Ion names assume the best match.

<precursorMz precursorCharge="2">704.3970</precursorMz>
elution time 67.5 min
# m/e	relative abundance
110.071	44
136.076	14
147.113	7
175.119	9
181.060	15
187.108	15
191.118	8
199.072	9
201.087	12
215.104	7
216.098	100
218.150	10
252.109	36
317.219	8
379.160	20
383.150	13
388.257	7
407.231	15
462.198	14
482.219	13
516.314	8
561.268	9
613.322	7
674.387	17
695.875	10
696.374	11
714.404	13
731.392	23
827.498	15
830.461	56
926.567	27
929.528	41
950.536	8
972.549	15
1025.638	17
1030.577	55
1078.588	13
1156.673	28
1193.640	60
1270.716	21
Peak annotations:
y1 +R	175.119
y7	827.498
y8 +V	926.567
y9 +V	1025.638
y10 +M	1156.673
y11 +N	1270.716
b2 +HN	252.109
b3 +M	383.150
b4 +V	482.219
precursor-NH3 2+	695.875
immonium H	110.071
precursor-NH3 2+ 13C	696.374
Match: HNMVVISPILER
Certainty: 0.99
Chemical formula: C62H106N18O17S; Mass error: +6.4 ppm; Explained intensity: 29%; Cleavages seen: 6 of 11; Protein: Beta-ureidopropionase (Upb1, Q03248); Protein positions: 158-169; Species: Rattus norvegicus; Precursor neutral mass: 1406.779 Da; Residues the ladder does not order: I6-E11
Apparently also in the isolation window: AEQGAYLGPLPYK (2+, m/z 703.87): y1 147.113, b2 201.087, y3 407.231, y6 674.387, y8 950.536, y10 1078.588

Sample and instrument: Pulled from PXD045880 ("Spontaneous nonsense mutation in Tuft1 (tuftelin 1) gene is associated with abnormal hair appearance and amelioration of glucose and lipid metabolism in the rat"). The sample material stems from Rattus norvegicus. Liver powder solubilised in 1% SDS, reduced with TCEP, alkylated with MMTS, SP4 cleanup, Lys-C/trypsin digestion, C18 desalting; 50 cm C18 nanoLC, 120 min gradient, Orbitrap Exploris 480 DDA with FAIMS (-40/-60 V). Experimental condition: strain: BXH6 recombinant inbred; material: liver; genotype: Tuft1 nonsense mutant. The proteins were cleaved with trypsin. MS/MS on Orbitrap Exploris 480, fragmentation by HCD.